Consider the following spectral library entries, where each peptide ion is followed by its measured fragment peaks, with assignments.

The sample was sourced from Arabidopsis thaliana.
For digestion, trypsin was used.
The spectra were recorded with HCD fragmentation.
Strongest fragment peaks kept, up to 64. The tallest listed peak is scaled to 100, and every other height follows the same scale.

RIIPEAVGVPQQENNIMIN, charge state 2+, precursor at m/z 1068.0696
178.212	4	?
178.232	37	?
217.137	7	int(IM-CO)
226.119	4	int(PQ)
243.143	2	?
245.131	7	int(IM)
246.144	3	y2
270.193	3	b2
298.141	2	int(PEA)
342.177	3	int(NNI)
354.177	7	int(PQQ)
355.281	7	a3
383.277	16	b3
483.221	7	int(PQQE)
553.293	3	?
582.253	3	?
596.285	2	?
597.262	5	int(PQQEN)
609.373	6	b5
652.415	2	a6
666.277	2	?
680.412	6	b6
693.303	2	?
694.279	12	?
711.306	16	int(PQQENN)
751.484	8	a7
766.420	2	b14^2+
779.337	2	?
779.479	12	b7
789.356	2	?
790.337	2	?
796.394	4	?
807.364	10	?
819.479	2	b8-NH3
823.438	3	b15^2+
823.941	4	b15^2+ isotope
824.390	16	?
836.499	14	b8
880.474	4	?
890.559	2	?
907.574	70	a9
921.386	2	?
935.568	100	b9
938.397	4	?
955.426	4	?
1051.483	3	?
1094.581	2	?
1132.684	3	a11
1160.673	9	b11
1183.552	2	y10-NH3
1200.559	3	y10
1260.746	4	a12
1288.733	7	b12
1337.696	2	?
1389.780	3	a13
1390.765	2	?
1417.784	6	b13
1531.803	4	b14
1532.835	3	?
1617.865	3	a15
1645.855	6	b15
1730.943	8	?
1758.925	4	b16
1759.954	3	?
Match confidence: 99%

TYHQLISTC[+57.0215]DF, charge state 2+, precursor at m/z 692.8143
121.084	3	?
129.102	11	?
130.086	3	?
133.043	18	immonium C(cam)
136.075	8	immonium Y
141.102	2	?
147.112	4	?
153.064	2	?
155.093	3	?
166.086	16	y1
175.118	3	?
178.202	4	?
178.216	80	?
178.236	100	?
185.055	4	?
185.166	2	?
186.123	8	?
189.087	6	?
199.181	4	?
201.123	3	?
213.159	4	?
214.119	3	?
228.136	4	?
230.059	4	?
235.108	6	?
249.160	5	?
262.085	5	?
263.103	3	y2-H2O
266.125	14	?
271.612	3	?
276.065	20	?
277.154	6	?
281.114	9	y2
320.125	3	?
333.453	2	?
361.197	4	?
379.210	6	int(HQL)
402.178	21	b3
419.205	5	?
423.130	3	y3-H2O
428.121	4	?
441.145	4	y3
457.185	4	?
492.295	3	int(HQLI)
530.236	27	b4
533.155	3	?
563.574	3	?
615.325	7	a5
625.311	6	b5-H2O
635.342	3	?
643.321	30	b5
739.381	3	b6-NH3
756.406	13	b6
757.398	4	?
825.423	4	b7-H2O
880.238	3	?
1150.524	3	?
Match confidence: 99%

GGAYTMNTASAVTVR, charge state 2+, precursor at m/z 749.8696
127.377	1	?
128.053	1	?
128.071	1	?
129.103	2	?
130.086	2	?
136.076	16	immonium Y
138.788	1	?
141.066	2	?
147.113	4	?
151.716	1	?
157.098	2	?
159.827	2	?
175.119	5	y1
178.202	4	?
178.214	39	?
178.233	100	?
182.723	2	?
186.088	2	b3
199.181	3	?
207.113	11	?
216.099	3	?
229.119	2	?
234.145	3	?
241.079	2	?
265.117	3	?
287.134	2	int(NTA)
331.199	12	?
340.189	2	?
341.219	4	?
375.234	3	y3
378.183	2	?
400.167	2	?
408.985	2	?
621.282	2	?
628.126	2	?
632.373	7	y6
670.369	3	?
703.412	7	y7
804.458	7	y8
878.410	3	?
901.482	4	y9-NH3
918.501	22	y9
918.686	3	?
1049.543	15	y10
1132.573	3	y11-H2O
1133.558	2	y11-NH3
1148.508	3	?
1150.591	14	y11
Match confidence: 99%